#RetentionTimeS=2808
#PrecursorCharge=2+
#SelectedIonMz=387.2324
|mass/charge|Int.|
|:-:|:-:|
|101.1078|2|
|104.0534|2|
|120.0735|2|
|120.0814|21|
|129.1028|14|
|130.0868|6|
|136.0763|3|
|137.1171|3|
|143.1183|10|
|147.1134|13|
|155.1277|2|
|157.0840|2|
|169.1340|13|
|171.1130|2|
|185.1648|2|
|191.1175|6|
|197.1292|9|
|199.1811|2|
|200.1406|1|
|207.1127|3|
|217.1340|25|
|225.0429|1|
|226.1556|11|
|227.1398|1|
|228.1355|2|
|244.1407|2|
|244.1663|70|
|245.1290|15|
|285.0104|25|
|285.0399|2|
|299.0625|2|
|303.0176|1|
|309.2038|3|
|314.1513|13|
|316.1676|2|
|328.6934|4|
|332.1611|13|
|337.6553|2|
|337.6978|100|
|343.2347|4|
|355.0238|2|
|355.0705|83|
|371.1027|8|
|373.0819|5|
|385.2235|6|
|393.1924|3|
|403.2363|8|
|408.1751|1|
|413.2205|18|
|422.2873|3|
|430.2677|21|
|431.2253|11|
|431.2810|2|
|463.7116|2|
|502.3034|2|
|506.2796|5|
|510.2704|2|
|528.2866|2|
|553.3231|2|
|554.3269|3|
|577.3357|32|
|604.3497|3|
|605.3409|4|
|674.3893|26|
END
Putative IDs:
  VPFSVPK, very strong
Mods: none
Chemical formula: C38H60N8O9
Interpreted peaks: K immonium (101.1078); F immonium (120.0814); y1-H2O (129.1028); y1-NH3 (130.0868); y1 (147.1134); a2 (169.1340); b2 (197.1292); internal PF-CO (217.1340); y2-H2O (226.1556); y2-NH3 (227.1398); y2 (244.1663); internal PF (245.1290); internal PFS-H2O (314.1513); y6-H2O²⁺ (328.6934); internal PFS (332.1611); y6²⁺ (337.6978); y3 (343.2347); a4 (403.2363); b4-H2O (413.2205); y4 (430.2677); b4 (431.2253); internal PFSVP (528.2866); y5 (577.3357); y6 (674.3893)

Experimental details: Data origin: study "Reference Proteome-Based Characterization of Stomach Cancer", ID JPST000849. The sample was taken from Homo sapiens. Recorded for this sample: strain: MKN-74; material: cells; health: stomach cancer; fraction: fraction 7. The enzyme used for digestion was trypsin. Which instrument and fragmentation? Q Exactive and HCD.